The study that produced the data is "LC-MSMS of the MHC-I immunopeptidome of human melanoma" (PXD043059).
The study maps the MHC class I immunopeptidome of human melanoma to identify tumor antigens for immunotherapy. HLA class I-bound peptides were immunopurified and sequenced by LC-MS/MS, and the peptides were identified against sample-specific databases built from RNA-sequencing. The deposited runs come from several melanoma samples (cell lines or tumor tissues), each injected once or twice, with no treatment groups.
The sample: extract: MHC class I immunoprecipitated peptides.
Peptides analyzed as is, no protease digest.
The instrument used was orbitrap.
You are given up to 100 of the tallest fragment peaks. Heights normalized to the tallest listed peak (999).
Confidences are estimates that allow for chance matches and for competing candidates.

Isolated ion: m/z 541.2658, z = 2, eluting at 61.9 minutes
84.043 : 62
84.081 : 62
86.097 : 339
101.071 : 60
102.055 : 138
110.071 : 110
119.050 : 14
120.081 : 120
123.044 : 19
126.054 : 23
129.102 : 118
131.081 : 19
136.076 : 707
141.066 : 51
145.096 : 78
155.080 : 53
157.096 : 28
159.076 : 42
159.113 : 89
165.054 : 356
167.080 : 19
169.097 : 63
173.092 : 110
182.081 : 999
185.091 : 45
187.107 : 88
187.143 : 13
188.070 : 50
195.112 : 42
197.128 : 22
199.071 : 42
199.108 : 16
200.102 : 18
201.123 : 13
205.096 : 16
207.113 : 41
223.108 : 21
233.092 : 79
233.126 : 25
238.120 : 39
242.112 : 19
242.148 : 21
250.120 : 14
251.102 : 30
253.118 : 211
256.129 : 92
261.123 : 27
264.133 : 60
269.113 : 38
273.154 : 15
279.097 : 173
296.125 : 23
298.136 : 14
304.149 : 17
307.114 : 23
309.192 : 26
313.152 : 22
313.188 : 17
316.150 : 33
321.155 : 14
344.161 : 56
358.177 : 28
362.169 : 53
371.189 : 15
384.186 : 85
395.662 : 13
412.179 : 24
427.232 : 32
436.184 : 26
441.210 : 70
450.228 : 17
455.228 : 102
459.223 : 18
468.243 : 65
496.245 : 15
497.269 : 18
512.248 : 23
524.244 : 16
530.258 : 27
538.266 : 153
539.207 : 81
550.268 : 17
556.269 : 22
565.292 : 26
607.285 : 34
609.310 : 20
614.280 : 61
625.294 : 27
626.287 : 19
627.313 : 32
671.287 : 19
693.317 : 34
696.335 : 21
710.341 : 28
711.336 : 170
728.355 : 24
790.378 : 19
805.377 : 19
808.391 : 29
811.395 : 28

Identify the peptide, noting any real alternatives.
VSSPPPYTAY [0.99]

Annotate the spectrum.
136.076 imm(Y), 145.096 int TA-28, 155.080 int TA-18, 157.096 int SP-28, 159.113 a2, 167.080 int SP-18, 169.097 b2-18, 173.092 int TA, 182.081 y1, 185.091 int SP, 187.107 b2, 195.112 int PP, 233.126 int PY-28, 253.118 y2, 256.129 b3-18, 261.123 int PY, 344.161 int PYT-18, 358.177 int PPY, 362.169 int PYT, 371.189 b4, 450.228 b5-18, 455.228 int PPPY, 459.223 int PPYT, 468.243 b5, 530.258 int PPYTA, 565.292 b6, 614.280 y5, 627.313 int PPPYTA, 693.317 y6-18, 710.341 b7-18, 711.336 y6, 728.355 b7, 790.378 y7-18, 808.391 y7, 811.395 b8-18